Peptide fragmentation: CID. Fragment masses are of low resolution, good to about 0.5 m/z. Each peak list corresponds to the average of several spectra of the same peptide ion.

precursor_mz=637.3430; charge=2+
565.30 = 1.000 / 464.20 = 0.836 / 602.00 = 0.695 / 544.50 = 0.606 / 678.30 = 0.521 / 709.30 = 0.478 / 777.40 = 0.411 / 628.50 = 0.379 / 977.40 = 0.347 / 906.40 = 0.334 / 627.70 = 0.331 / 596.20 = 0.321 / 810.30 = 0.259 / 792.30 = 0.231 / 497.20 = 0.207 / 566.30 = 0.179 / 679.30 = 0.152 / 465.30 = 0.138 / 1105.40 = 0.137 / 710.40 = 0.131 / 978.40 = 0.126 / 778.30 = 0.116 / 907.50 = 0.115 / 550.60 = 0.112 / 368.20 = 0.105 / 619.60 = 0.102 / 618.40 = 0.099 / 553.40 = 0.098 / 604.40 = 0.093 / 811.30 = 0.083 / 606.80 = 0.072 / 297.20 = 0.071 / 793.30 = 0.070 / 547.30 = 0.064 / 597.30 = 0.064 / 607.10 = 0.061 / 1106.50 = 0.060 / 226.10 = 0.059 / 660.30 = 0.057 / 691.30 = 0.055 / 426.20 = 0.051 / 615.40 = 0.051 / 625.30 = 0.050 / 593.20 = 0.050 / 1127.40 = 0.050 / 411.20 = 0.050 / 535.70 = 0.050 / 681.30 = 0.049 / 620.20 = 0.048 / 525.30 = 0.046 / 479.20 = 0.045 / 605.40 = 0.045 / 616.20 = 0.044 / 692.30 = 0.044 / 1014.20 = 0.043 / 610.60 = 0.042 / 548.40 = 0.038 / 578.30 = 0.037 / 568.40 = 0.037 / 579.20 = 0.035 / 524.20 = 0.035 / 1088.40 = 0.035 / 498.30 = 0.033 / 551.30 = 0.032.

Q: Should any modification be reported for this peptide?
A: No, none to report.

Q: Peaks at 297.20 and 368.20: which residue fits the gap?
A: The distance between the peaks is 71.00, which fits the residue mass of alanine (A), 71.04.

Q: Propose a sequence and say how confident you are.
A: APQAEVLTPGYK, probability 99%

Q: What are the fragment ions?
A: 297.20: b3, 368.20: b4, 464.20: y4, 465.30: y4 isotope, 479.20: b5-H2O, 497.20: b5, 498.30: b5 isotope, 547.30: y5-H2O, 553.40: y10++, 565.30: y5, 566.30: y5 isotope, 578.30: b6-H2O, 596.20: b6, 597.30: b6 isotope, 602.00: y11++, 628.50: precursor-H2O++, 660.30: y6-H2O, 678.30: y6, 679.30: y6 isotope, 681.30: a7, 691.30: b7-H2O, 709.30: b7, 710.40: b7 isotope, 777.40: y7, 778.30: y7 isotope, 792.30: b8-H2O, 810.30: b8, 811.30: b8 isotope, 906.40: y8, 977.40: y9, 978.40: y9 isotope, 1088.40: y10-NH3, 1105.40: y10, 1106.50: y10 isotope, 1127.40: b11

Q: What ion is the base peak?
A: Peak m/z 565.30 -> y5: the last 5 residues (TPGYK), charge 1+.

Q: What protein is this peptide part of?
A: UDP-4-amino-4-deoxy-L-arabinose--oxoglutarate aminotransferase (arnB, P77690), residues 230 to 241.

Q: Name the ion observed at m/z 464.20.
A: That's y4 at m/z 464.20, in other words the last 4 residues (PGYK), charge 1+.